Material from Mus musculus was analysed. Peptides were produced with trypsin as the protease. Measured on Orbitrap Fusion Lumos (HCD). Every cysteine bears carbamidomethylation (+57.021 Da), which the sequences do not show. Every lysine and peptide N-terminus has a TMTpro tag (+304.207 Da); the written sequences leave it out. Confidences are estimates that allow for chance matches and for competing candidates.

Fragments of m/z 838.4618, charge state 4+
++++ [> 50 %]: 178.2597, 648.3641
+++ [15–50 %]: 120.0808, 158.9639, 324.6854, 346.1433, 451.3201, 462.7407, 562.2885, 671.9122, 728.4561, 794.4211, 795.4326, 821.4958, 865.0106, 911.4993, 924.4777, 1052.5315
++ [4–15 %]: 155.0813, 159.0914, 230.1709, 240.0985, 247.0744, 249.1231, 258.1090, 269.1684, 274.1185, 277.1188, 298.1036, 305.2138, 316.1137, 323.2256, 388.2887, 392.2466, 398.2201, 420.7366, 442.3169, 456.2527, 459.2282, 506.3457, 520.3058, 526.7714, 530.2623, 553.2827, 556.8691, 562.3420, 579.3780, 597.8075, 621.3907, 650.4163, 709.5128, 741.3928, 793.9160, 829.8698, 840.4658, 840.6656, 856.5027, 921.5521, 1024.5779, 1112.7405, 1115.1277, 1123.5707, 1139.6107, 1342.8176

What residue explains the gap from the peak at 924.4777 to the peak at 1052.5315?
Peak-to-peak difference 128.0538; matches glutamine (Q), residue mass 128.0586.

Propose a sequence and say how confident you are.
SQQFEQAADAELSWITETQKK (0.99)

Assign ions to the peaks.
120.0808 [imm. F]; 159.0914 [imm. W]; 240.0985 [internal EQ-H2O]; 249.1231 [internal FE-CO]; 258.1090 [internal EQ]; 274.1185 [internal SW]; 277.1188 [internal FE]; 298.1036 [internal DAE-H2O]; 305.2138 [intact tag]; 316.1137 [internal DAE]; 392.2466 [b1+]; 442.3169 [y2++]; 451.3201 [y1+]; 506.3457 [y3++]; 520.3058 [b2+]; 530.2623 [internal WITE]; 556.8691 [y4++]; 621.3907 [y5++]; 648.3641 [b3+]; 671.9122 [y6++]; 728.4561 [y7++]; 795.4326 [b4+]; 821.4958 [y8++]; 856.5027 [y9-NH3++]; 865.0106 [y9++]; 921.5521 [y10++]; 924.4777 [b5+]; 1052.5315 [b6+]; 1123.5707 [b7+]; 1342.8176 [y6+]

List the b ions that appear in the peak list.
b1, b2, b3, b4, b5, b6 and b7.

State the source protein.
Dystonin (Dst, Q91ZU6), residues 5652 to 5672.

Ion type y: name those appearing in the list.
y1, y2, y3, y4, y5, y6, y7, y8, y9 and y10.